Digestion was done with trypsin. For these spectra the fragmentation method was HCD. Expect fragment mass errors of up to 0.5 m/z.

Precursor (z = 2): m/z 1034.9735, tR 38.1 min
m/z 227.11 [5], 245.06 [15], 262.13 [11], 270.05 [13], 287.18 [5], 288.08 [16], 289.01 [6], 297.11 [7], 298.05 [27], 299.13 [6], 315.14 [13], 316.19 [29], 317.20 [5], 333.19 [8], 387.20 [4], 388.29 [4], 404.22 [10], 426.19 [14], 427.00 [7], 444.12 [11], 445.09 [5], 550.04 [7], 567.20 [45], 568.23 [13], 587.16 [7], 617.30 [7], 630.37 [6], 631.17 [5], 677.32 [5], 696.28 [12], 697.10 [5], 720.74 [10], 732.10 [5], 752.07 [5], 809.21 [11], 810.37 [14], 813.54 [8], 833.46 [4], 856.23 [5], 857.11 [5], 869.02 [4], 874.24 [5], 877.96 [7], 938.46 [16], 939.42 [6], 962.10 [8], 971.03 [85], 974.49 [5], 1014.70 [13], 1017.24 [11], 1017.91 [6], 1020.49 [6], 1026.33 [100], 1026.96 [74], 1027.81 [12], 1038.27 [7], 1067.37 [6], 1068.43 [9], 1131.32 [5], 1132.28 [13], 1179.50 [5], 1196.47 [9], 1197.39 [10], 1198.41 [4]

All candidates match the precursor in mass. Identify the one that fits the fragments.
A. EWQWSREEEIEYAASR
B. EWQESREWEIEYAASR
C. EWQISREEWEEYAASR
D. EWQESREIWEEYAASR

Selected: A, EWQWSREEEIEYAASR.

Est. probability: 0.99
Annotated peaks: 262.13 (y2+); 333.19 (y3+); 404.22 (y4+); 567.20 (y5+); 696.28 (y6+); 938.46 (y8+); 1067.37 (y9+); 1196.47 (y10+); 813.54 (y13++); 316.19 (b2+); 444.12 (b3+); 630.37 (b4+); 1131.32 (b8+); 245.06 (y2-NH3+); 315.14 (y3-H2O+); 387.20 (y4-NH3+); 1179.50 (y10-NH3+); 298.05 (b2-H2O+); 426.19 (b3-H2O+); 288.08 (a2+); 974.49 (a7+); 1026.33 (parent-H2O++); 1026.96 (parent-NH3++); 568.23 (y5+ 13C); 697.10 (y6+ 13C); 939.42 (y8+ 13C)